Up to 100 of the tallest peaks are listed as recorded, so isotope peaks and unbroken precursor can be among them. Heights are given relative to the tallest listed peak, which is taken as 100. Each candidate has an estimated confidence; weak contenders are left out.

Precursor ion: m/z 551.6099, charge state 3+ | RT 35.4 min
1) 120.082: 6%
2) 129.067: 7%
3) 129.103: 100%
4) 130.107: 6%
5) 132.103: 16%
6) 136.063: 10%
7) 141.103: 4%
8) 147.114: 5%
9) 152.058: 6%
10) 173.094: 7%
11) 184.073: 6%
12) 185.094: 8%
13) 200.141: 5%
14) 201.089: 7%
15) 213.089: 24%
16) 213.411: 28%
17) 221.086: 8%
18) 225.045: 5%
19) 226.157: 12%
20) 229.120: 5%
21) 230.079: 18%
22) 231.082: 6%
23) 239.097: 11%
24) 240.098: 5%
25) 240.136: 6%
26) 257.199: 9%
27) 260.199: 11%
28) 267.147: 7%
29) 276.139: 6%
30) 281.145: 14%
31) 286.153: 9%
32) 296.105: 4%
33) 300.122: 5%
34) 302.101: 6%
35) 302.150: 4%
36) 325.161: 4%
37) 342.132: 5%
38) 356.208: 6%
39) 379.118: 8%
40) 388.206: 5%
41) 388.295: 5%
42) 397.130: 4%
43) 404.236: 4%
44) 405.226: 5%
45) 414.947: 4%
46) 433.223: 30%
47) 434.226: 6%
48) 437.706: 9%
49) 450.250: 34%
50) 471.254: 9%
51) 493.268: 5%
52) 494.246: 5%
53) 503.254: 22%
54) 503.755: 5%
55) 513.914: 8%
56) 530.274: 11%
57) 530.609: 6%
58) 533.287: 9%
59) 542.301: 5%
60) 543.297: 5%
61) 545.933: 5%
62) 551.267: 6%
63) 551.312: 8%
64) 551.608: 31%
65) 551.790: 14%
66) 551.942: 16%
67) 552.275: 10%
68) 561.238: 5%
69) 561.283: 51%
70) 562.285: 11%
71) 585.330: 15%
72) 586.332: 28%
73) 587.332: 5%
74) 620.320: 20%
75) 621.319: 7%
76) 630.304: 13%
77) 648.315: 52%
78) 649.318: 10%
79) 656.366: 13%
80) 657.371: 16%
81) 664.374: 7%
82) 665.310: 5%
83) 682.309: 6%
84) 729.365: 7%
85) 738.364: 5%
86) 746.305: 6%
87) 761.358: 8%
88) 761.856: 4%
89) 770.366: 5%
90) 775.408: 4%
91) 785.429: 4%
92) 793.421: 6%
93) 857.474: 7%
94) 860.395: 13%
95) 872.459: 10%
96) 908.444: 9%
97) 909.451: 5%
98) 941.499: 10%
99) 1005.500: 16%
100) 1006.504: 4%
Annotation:
| m/z | ion |
|---|---|
| 120.082 | immonium F |
| 132.103 | y1 |
| 260.199 | y2 |
| 281.145 | b4(2+) |
| 286.153 | b2 |
| 300.122 | int. SPD |
| 342.132 | int. PDE |
| 388.206 | y6-18(2+) |
| 388.295 | y3 |
| 404.236 | int. M[+15.9949]KK |
| 405.226 | a3 |
| 433.223 | b3 |
| 434.226 | b3 iso1 |
| 471.254 | y8-64(2+) |
| 494.246 | y8-18(2+) |
| 503.254 | y8(2+) |
| 503.755 | y8(2+) iso1 |
| 530.274 | p-64(3+) |
| 530.609 | p-64(3+) iso1 |
| 533.287 | a4 |
| 545.933 | p-17(3+) |
| 551.608 | p(3+) |
| 551.942 | p(3+) iso1 |
| 552.275 | p(3+) iso2 |
| 561.283 | b4 |
| 562.285 | b4 iso1 |
| 620.320 | a5 |
| 621.319 | a5 iso1 |
| 630.304 | b5-18 |
| 648.315 | b5 |
| 649.318 | b5 iso1 |
| 664.374 | y5 |
| 746.305 | int. PDEEM[+15.9949]K |
| 761.358 | b12(2+) |
| 761.856 | b12(2+) iso1 |
| 775.408 | y6-18 |
| 793.421 | y6 |
| 860.395 | b7 |
| 908.444 | y7 |
| 909.451 | y7 iso1 |
| 941.499 | y8-64 |
| 1005.500 | y8 |
| 1006.504 | y8 iso1 |
Candidates:
* REFQSPDEEM[+15.9949]KKI	99%
Modified residues: oxidation on M10 | Molecular formula: C70H113N19O25S | Monoisotopic mass: 1651.7876 Da | Error: +12.3 ppm | Order not shown by the fragments: R1-E2, E9-M10

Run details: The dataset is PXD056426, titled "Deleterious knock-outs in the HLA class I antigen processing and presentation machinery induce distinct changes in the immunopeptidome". Species: Homo sapiens. Sample details: strain: HAP1; material: cultured cells; extract: HLA class I immunopeptides (W6/32 immunoprecipitation). Enzyme: none (no digestion step). These are HCD spectra acquired on Q Exactive HF.